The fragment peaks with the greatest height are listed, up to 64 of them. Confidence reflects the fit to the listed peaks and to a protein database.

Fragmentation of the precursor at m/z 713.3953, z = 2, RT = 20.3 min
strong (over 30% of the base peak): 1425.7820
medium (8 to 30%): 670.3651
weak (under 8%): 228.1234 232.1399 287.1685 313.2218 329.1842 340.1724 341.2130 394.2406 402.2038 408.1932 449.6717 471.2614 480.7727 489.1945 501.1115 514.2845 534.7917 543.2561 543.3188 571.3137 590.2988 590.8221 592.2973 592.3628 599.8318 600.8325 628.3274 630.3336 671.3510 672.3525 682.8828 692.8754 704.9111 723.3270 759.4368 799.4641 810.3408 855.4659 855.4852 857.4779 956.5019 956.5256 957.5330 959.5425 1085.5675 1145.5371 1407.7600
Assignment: GGLIETGKPNNLGR (prob. 0.99)
Modifications: none; Explained intensity: 68%; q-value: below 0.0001; Source protein: Uracil-xanthine permease, hypothetical (BruAb2_0565, Q578F2); Observed mass: 1424.776 Da; Residues whose order the peaks leave open: G1-L3, P9-L12, G13-R14
Labelled peaks:
1425.7820	p+
670.3651	y6+
1085.5675	y10+
855.4852	y8+
571.3137	b6+
956.5256	y9+
599.8318	y11++
313.2218	a4+
341.2130	b4+
590.8221	y11-H2O++
287.1685	internal-TGK
232.1399	y2+
628.3274	b7+

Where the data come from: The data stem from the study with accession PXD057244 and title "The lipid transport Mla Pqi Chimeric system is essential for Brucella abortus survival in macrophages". Taxon: Brucella abortus. Conditions of this sample: material: cell lysate; extract: Strep-tag affinity pull-down of MpcA (MagStrep XT beads). The sample was digested using trypsin. Recorded on timsTOF Pro.